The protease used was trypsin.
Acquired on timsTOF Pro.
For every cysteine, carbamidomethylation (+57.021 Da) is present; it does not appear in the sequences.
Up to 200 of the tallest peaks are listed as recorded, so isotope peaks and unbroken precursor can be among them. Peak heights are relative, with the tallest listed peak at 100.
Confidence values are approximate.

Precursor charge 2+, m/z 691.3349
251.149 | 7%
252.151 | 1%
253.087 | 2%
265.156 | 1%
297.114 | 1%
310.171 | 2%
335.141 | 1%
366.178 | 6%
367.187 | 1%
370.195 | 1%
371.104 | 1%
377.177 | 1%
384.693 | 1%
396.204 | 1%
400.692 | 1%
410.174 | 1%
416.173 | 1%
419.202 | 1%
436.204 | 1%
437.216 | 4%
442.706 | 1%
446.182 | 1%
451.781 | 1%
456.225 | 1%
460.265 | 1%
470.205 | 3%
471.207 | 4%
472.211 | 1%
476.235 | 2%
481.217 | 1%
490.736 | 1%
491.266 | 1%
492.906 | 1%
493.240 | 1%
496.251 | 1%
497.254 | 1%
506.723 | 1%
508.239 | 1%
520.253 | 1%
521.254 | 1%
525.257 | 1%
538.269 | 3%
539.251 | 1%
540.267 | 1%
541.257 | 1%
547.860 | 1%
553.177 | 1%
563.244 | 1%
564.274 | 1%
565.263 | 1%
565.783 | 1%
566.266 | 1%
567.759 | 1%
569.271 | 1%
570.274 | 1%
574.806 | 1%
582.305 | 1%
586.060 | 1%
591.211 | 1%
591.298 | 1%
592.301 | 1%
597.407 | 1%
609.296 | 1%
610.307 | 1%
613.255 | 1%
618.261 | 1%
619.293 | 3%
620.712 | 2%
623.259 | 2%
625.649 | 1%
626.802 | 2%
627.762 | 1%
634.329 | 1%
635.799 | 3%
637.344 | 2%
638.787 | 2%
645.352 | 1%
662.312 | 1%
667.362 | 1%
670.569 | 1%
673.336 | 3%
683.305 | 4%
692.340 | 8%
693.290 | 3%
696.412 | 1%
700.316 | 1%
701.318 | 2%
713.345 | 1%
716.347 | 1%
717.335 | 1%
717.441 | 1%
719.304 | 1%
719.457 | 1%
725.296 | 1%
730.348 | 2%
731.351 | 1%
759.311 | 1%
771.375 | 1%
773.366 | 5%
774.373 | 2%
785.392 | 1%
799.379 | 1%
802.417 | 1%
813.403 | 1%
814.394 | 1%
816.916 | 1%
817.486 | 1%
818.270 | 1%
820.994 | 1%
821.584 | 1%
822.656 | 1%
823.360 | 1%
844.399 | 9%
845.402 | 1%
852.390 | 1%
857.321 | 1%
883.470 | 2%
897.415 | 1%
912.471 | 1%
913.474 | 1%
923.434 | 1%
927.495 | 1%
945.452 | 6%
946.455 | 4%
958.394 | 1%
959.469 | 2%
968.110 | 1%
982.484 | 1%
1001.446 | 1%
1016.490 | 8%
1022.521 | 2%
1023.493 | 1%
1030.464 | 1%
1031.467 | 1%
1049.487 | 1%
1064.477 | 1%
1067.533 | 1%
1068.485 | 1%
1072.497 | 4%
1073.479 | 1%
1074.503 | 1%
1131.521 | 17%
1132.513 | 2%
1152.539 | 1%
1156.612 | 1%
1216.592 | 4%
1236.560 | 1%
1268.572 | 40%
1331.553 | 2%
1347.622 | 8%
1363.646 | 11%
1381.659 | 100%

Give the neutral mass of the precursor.
The calculation (m/z − 1.00728) × 2 returns 1380.655 Da.

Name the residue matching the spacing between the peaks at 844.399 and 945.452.
For a gap of 101.053, the match is threonine (T), with residue mass 101.048.

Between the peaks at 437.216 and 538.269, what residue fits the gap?
The gap comes to 101.053. The residue that fits is threonine (T), residue mass 101.048.

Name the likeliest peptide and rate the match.
  IHDATAGFVCYK 99%

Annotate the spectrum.
251.149 = b2+; 252.151 = b2+ 13C; 310.171 = y2+; 366.178 = b3+; 419.202 = b4-H2O+; 437.216 = b4+; 470.205 = y3+; 520.253 = b5-H2O+; 521.254 = b5-H2O+ 13C; 538.269 = b5+; 569.271 = y4+; 570.274 = y4+ 13C; 591.298 = b6-H2O+; 592.301 = b6-H2O+ 13C; 609.296 = b6+; 716.347 = y5+; 773.366 = y6+; 774.373 = y6+ 13C; 785.392 = a8+; 813.403 = b8+; 844.399 = y7+; 845.402 = y7+ 13C; 912.471 = b9+; 913.474 = b9+ 13C; 945.452 = y8+; 946.455 = y8+ 13C; 1016.490 = y9+; 1072.497 = b10+; 1131.521 = y10+; 1268.572 = y11+; 1381.659 = precursor+

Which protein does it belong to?
Dolichyl-phosphate beta-D-mannosyltransferase (BKM63_04125, A0A1J7BXM5), residues 155 to 166; the same sequence is also encoded elsewhere (other genes: 1).